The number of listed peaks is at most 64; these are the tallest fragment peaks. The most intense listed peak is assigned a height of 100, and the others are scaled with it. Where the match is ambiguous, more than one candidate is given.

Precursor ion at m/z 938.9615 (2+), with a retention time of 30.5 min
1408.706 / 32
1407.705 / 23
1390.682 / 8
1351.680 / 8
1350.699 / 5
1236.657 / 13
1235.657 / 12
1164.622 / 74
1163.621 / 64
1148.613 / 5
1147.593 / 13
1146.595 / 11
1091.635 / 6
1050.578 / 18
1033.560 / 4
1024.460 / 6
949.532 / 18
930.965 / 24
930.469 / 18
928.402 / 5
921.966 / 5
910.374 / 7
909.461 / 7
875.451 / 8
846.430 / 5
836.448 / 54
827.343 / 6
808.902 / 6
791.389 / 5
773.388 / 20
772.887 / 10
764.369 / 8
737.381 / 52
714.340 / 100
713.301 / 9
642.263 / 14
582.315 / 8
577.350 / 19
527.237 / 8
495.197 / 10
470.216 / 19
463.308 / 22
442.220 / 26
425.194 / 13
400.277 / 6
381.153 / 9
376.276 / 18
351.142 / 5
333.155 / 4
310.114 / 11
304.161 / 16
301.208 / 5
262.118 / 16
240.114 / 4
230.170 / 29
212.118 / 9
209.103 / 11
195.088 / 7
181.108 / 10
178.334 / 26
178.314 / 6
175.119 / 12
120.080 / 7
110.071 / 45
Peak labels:
* 376.276 = y1
* 463.308 = y2
* 577.350 = y3
* 737.381 = y4
* 836.448 = y5
* 949.532 = y6
* 1050.578 = y7
* 1164.622 = y8
* 1235.657 = y9
* 1350.699 = y10
* 1407.705 = y11
* 772.887 = y12 2+
* 262.118 = b2
* 333.155 = b3
* 470.216 = b4
* 527.237 = b5
* 642.263 = b6
* 713.301 = b7
* 827.343 = b8
* 1033.560 = y7-NH3
* 1147.593 = y8-NH3
* 1390.682 = y11-NH3
* 764.369 = y12-NH3 2+
* 910.374 = b9-H2O
* 442.220 = a4
* 181.108 = AH-CO internal
* 195.088 = HG internal
* 209.103 = AH internal
* 310.114 = HGD internal
* 381.153 = AHGD internal
* 110.071 = H immonium
* 120.080 = F immonium
* 230.170 = whole tag
* 1236.657 = y9 iso1
* 1408.706 = y11 iso1
ID: FNAHGDANTIVC[+57.0215]NSK[+229.1629]
ID confidence: 99%
Chemical formula: C76[13C]4H126N23[15N]O26S | Monoisotopic mass: 1875.9100 Da | Precursor error: -0.8 ppm | Bonds covered: 13 of 14 | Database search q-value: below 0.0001 | Protein: Galectin-1 (LGALS1, P09382) | Residues: 50-64 | Protein's organism: Homo sapiens | Precursor neutral mass: 1875.908 Da

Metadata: Organism(s): Homo sapiens. Experimental condition: material: cultured cells. Cleavage enzyme: trypsin. Fragmentation by HCD; spectra measured on Orbitrap Fusion Lumos.